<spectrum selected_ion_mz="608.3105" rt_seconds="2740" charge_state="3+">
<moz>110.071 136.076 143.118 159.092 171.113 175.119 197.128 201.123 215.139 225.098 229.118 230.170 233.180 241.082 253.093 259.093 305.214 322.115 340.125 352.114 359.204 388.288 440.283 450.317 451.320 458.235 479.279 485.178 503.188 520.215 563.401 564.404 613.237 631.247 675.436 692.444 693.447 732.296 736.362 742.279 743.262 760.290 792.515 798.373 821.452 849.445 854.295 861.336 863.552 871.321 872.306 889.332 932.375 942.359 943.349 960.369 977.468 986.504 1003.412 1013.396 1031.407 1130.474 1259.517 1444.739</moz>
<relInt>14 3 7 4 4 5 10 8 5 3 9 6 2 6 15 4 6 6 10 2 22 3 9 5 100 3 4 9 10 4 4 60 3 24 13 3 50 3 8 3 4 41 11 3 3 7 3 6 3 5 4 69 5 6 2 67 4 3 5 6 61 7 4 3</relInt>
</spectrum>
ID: DHSYQEEAAVELK(tmtpro)
Conf.: 0.99
Molecular formula: C73[13C]7H124N18[15N]2O28
Explained intensity: 84%
Bond coverage: 11 of 12
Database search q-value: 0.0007
Assigned peaks: imm H (110.071); imm Y (136.076); AV-CO internal (143.118); AV internal (171.113); VE-CO internal (201.123); a2 (225.098); VE internal (229.118); EE-H2O internal (241.082); b2 (253.093); EE internal (259.093); cleaved tag (305.214); b3-H2O (322.115); b3 (340.125); y1 (451.320); b4-H2O (485.178); b4 (503.188); y2 (564.404); b5-H2O (613.237); b5 (631.247); y3-H2O (675.436); y3 (693.447); a6 (732.296); b6-H2O (742.279); b6-NH3 (743.262); b6 (760.290); y4 (792.515); a7 (861.336); y5 (863.552); b7-H2O (871.321); b7-NH3 (872.306); b7 (889.332); a8 (932.375); b8-H2O (942.359); b8-NH3 (943.349); b8 (960.369); a9 (1003.412); b9-H2O (1013.396); b9 (1031.407); b10 (1130.474); b11 (1259.517)

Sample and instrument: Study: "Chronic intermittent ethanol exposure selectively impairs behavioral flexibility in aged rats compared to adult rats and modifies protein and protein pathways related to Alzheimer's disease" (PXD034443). Sample from Rattus norvegicus. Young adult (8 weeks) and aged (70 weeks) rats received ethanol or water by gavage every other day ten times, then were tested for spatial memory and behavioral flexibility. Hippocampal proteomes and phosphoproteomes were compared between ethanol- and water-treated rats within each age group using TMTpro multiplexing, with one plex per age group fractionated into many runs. Experimental condition: material: hippocampus; time: young adult (8 weeks old at start); tmt mix: ethanol gavage and water gavage rats; fraction: 15. Digest: trypsin. Data were collected on Q Exactive HF.